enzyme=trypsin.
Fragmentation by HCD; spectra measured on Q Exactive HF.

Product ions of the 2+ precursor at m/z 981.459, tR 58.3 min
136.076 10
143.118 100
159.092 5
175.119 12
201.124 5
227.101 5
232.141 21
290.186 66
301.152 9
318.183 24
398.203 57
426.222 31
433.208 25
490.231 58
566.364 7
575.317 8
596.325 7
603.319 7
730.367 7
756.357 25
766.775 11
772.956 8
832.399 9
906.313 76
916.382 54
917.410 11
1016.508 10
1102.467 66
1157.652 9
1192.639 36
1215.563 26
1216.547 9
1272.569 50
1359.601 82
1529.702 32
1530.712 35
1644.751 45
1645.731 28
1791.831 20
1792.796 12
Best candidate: (+57.02)-IFDGLSGLWC(+57.02)C(+57.02)GLGHGR
How sure: 0.80
Other possibilities: none found
Observed mass: 1960.903 Da
Labelled peaks: a1 = 143.118 | immonium W = 159.092 | y1 = 175.119 | internal LS = 201.124 | y2 = 232.141 | a2 = 290.186 | b2 = 318.183 | y4 = 426.222 | b3 = 433.208 | b4 = 490.231 | a5 = 575.317 | y6 = 596.325 | b5 = 603.319 | y7 = 756.357 | y8 = 916.382 | y9 = 1102.467 | y10 = 1215.563 | y11 = 1272.569 | y12 = 1359.601 | y14 = 1529.702 | y14 13C = 1530.712 | y15 = 1644.751 | y16 = 1791.831